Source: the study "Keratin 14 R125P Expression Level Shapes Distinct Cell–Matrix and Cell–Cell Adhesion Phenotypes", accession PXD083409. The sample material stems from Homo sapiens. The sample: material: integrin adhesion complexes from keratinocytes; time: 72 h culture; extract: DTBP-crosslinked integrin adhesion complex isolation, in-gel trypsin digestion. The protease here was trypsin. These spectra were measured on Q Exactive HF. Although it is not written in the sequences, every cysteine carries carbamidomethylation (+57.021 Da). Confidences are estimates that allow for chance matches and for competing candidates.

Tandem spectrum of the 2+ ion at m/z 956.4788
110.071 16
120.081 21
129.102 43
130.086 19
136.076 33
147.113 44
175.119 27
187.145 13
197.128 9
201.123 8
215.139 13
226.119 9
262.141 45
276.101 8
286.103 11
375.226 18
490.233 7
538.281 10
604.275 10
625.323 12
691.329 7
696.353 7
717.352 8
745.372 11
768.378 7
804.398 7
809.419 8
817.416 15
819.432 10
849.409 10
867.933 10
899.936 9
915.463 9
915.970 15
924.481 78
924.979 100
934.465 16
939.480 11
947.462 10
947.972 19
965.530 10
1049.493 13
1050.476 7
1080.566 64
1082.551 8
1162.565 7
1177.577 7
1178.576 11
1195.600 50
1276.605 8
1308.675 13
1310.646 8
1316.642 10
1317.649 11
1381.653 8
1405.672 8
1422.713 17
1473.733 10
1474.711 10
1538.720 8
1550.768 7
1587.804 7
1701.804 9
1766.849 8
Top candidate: ITM[+15.9949]QNLN[+0.9840]DRLASYLDK, weak / LTM[+15.9949]QNLN[+0.9840]DRLASYLDK, weak
The I/L forms fit the peaks equally well.
Explained peaks for the first candidate:
  129.102 y1-H2O
  130.086 y1-NH3
  136.076 imm(Y)
  147.113 y1
  187.145 a2
  197.128 b2-H2O
  215.139 b2
  262.141 y2
  276.101 internal-M[+15.9949]Q
  375.226 y3
  490.233 b4
  538.281 y4
  604.275 b5
  625.323 y5
  696.353 y6
  717.352 b6
  817.416 y14-CH4SO^2
  849.409 y14^2
  867.933 y15-CH4SO^2
  899.936 y15^2
  924.481 precursor-CH4SO^2
  924.979 precursor-CH4SO^2 13C
  947.462 precursor-H2O^2
  947.972 precursor-NH3^2
  965.530 y8
  1080.566 y9
  1177.577 y10-H2O
  1178.576 y10-NH3
  1195.600 y10
  1308.675 y11
  1405.672 y12-NH3
  1422.713 y12
  1473.733 b13-CH4SO
  1550.768 y13